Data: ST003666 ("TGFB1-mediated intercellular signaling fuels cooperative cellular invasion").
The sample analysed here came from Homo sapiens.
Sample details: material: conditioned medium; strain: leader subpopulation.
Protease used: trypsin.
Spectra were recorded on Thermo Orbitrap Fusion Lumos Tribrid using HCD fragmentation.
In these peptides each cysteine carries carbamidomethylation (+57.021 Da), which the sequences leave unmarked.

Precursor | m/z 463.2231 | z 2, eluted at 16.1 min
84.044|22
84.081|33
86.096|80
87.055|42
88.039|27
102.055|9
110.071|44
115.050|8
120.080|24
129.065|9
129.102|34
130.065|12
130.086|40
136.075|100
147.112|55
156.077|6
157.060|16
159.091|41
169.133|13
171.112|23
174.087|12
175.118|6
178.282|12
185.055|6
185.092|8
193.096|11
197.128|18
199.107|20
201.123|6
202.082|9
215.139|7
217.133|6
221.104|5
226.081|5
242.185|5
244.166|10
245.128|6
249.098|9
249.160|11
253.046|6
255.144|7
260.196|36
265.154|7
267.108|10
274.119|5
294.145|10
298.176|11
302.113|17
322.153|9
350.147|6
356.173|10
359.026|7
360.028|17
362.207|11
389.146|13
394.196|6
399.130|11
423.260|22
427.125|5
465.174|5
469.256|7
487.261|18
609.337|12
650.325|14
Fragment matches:
147.11,y1 +K
260.20,y2 +L
423.26,y3 +Y
609.34,y4 +W
202.08,b2 +NS
129.10,y1-H2O
130.09,y1-NH3
242.19,y2-H2O
185.06,b2-NH3
87.06,a1
174.09,a2
274.12,internal DW-CO
302.11,internal DW
322.15,internal WY-CO
350.15,internal WY
389.15,internal SDW
465.17,internal DWY
84.08,immonium K-NH3
86.10,immonium L/I
88.04,immonium D
136.08,immonium Y
159.09,immonium W
ID: NSDWYLK
ID confidence: near certain, 98%
Modifications: none
Theoretical neutral mass: 924.4341 Da
Precursor mass error: -2.7 ppm
Bonds covered: 5 of 6
Protein match: Ras GTPase-activating-like protein IQGAP1 (IQGAP1, P46940)
Location: 342-348
Measured neutral mass: 924.432 Da
Specificity: one end was not made by the enzyme